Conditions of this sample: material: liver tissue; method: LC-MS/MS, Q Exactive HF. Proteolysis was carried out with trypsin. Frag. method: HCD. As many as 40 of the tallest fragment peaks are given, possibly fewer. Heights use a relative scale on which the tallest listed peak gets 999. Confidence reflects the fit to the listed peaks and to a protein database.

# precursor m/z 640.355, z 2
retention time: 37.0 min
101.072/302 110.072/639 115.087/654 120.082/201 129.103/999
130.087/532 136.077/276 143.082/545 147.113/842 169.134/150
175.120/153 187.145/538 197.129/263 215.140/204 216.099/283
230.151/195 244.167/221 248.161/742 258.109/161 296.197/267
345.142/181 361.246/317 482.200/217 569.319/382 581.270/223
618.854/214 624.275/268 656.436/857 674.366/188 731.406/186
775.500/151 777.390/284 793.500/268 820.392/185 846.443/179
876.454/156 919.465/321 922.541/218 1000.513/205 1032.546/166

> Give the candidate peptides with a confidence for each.
(+43.01)-VSQEHPVVLTK
Assignment confidence: secure, 99%

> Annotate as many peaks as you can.
129.103 = y1-H2O; 656.436 = y6; 147.113 = y1; 248.161 = y2; 115.087 = a1; 110.072 = imm H; 143.082 = b1; 187.145 = internal LT-CO; 130.087 = y1-NH3; 569.319 = y10^2; 919.465 = b8; 361.246 = y3; 101.072 = imm Q; 216.099 = internal SQ; 624.275 = b5; 793.500 = y7; 296.197 = internal PVV; 197.129 = internal PV; 922.541 = y8; 482.200 = internal SQEH; 215.140 = internal LT; 230.151 = y2-H2O; 820.392 = b7; 345.142 = internal SQE; 1032.546 = b9; 258.109 = internal QE; 169.134 = internal PV-CO

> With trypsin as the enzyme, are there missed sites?
The peptide contains none.

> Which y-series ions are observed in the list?
y1, y2, y3, y6, y7, y8 and y10.